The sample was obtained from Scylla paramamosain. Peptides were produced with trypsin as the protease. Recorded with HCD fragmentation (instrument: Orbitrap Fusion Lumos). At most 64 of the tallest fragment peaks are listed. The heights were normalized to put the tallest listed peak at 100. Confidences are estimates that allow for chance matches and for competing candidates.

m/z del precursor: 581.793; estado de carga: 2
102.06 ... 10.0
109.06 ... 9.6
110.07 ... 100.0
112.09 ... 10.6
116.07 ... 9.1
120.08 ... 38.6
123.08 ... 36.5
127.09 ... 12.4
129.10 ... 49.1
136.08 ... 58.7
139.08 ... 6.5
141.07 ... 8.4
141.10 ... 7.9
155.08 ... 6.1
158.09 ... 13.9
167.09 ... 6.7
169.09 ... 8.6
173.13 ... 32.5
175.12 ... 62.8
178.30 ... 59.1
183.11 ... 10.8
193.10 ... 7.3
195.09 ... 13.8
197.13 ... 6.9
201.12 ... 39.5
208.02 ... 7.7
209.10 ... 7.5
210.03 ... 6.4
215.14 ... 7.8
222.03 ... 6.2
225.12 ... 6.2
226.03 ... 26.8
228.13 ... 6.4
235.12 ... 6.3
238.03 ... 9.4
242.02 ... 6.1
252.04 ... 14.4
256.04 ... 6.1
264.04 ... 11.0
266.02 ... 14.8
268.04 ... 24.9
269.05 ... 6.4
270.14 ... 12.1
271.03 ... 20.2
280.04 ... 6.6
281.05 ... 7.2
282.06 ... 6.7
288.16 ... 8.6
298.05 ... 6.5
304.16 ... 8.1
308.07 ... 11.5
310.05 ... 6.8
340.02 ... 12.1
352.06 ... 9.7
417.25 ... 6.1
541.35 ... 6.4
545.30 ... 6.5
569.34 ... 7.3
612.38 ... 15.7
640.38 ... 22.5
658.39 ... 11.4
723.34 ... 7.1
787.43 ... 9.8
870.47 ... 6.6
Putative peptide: DLM(+15.99)ELQLER
Match probability: 70%
Competing matches: ELM(+15.99)DLQLER (confidence 25%)
More than one peptide fits the precursor and some of the fragments.
Precursor neutral mass: 1161.571 Da
Peak labels (first sequence): y1 = 175.12, y2 = 304.16, y3 = 417.25, y4 = 545.30, y5 = 658.39, y6 = 787.43, y1-NH3 = 158.09, y5-H2O = 640.38, y7-CH4SO = 870.47, a2 = 201.12, immonium E = 102.06, immonium R-NH3 = 112.09